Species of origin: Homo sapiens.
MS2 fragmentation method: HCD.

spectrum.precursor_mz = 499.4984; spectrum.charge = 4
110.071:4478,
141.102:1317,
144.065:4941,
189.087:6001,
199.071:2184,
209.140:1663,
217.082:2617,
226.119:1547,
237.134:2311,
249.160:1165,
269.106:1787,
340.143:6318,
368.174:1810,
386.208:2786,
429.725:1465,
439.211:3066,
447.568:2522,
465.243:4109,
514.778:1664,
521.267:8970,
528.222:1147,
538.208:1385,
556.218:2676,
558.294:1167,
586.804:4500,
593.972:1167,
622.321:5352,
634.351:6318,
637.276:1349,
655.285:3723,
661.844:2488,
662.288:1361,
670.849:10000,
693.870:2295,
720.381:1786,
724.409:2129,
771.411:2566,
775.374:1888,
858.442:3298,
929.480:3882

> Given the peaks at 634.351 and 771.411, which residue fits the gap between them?
It works out to 137.060, which fits histidine (H) (residue mass 137.059).

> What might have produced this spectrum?
DTAMHVPAGSVASHLGTTSR
Reliability: 99%

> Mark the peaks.
521.267: y5 | 634.351: y6 +L | 771.411: y7 +H | 386.208: y7²⁺ | 858.442: y8 +S | 429.725: y8²⁺ | 929.480: y9 +A | 465.243: y9²⁺ | 514.778: y10²⁺ +V | 558.294: y11²⁺ +S | 586.804: y12²⁺ +G | 622.321: y13²⁺ +A | 670.849: y14²⁺ +P | 447.568: y14³⁺ | 720.381: y15²⁺ +V | 217.082: b2 +DT | 556.218: b5 +AMH | 655.285: b6 +V | 661.844: y14-H2O²⁺ | 199.071: b2-H2O | 538.208: b5-H2O | 637.276: b6-H2O | 189.087: a2 | 528.222: a5 | 209.140: internal HV-CO | 226.119: internal PAG | 237.134: internal HV | 269.106: internal MH | 340.143: internal AMH | 368.174: internal MHV | 439.211: internal AMHV | 110.071: H immonium

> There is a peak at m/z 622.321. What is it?
m/z 622.321 = y13²⁺; the last 13 residues (AGSVASHLGTTSR), charge 2+.

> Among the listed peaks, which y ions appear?
y5, y6, y7, y8, y9, y10, y11, y12, y13, y14 and y15.

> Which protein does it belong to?
Tumor necrosis factor ligand superfamily member 8 (TNFSF8, P32971), residues 17 to 36.

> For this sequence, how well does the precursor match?
The error is +0.3 ppm, given a calculated m/z of 499.4983.